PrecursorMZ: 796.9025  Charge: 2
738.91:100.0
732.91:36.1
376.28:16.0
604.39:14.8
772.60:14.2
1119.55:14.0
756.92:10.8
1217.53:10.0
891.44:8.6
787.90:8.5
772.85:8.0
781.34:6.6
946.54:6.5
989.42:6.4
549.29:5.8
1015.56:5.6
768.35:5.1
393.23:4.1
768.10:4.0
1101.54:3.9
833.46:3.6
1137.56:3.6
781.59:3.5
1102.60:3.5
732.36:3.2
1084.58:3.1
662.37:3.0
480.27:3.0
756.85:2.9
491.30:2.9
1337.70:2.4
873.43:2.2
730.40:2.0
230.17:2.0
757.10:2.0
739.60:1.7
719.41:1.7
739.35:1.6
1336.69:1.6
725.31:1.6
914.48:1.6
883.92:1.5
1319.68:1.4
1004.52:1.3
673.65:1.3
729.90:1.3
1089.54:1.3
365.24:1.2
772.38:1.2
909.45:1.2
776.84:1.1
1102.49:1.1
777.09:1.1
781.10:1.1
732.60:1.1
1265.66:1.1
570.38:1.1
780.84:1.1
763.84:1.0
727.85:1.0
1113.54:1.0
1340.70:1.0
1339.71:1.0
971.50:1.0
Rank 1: (+229.16)-YSS(+79.97)LNDIDK(+229.16) (99%)
Mods: a TMT 6/10/11-plex tag on the N-terminus, phosphorylation on S3 and a TMT 6/10/11-plex tag on K9
Calculated mass: 1591.7900 Da
Matched intensity: 34%
Bond coverage: 8 of 8
From protein: Kinesin-13, putative (PF3D7_1245100, Q8I4Y0)
Fragment annotation:
tag ion: 230.17
a1: 365.24
y1: 376.28
b1: 393.23
b2: 480.27
y2: 491.30
b3-98: 549.29
y3: 604.39
b4-98: 662.37
y4: 719.41
prec-18^2+: 787.90
y5: 833.46
b6-98: 891.44
y6: 946.54
b6: 989.42
b7-98: 1004.52
y7-98: 1015.56
b7: 1102.49
y8-98: 1102.60
y7: 1113.54
b8-98: 1119.55
b8: 1217.53

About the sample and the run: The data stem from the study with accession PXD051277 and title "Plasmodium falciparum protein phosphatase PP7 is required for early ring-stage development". The material is from Plasmodium falciparum 3D7. Experimental condition: strain: 3D7 DiCre PP7-HA:loxP; material: schizonts (saponin-lysed parasite pellet); medium: RPMI 1640 with Albumax II in human erythrocytes; extract: SMOAC phosphopeptide enrichment, basic reversed-phase fractionation; tmt channels: vehicle (DMSO) vs rapamycin-induced PP7 disruption, 5 each; fraction: fraction 4. Enzyme: trypsin. The instrument in this experiment was Orbitrap Eclipse; ions were fragmented by CID.